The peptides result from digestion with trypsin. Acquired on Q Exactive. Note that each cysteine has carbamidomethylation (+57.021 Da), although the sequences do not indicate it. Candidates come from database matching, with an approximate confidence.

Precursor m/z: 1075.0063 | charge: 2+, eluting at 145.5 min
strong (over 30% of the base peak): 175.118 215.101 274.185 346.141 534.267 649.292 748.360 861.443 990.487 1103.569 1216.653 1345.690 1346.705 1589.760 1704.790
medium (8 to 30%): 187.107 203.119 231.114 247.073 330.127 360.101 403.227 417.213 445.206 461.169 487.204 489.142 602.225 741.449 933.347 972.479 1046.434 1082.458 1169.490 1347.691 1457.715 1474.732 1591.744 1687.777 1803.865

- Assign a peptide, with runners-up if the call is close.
  VDMVDDEELLELVDMEVR
Assignment confidence: 0.99
Alternative assignments: nothing close

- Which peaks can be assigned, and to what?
  y1 175.118, y2 274.185, y3 403.227, y4 534.267, y5 649.292, y6 748.360, y7 861.443, y8 990.487, y9 1103.569, y10 1216.653, y11 1345.690, y12 1474.732, y13 1589.760, y14 1704.790, y15 1803.865, b2 215.101, b3 346.141, b4 445.206, b8 933.347, b9 1046.434, y8-H2O 972.479, y12-NH3 1457.715, a2 187.107, a4 417.213, internal-MV-CO 203.119, internal-MV 231.114, internal-DM 247.073, internal-VDD 330.127, internal-DDE 360.101, internal-DMVD 461.169, internal-DDEE 489.142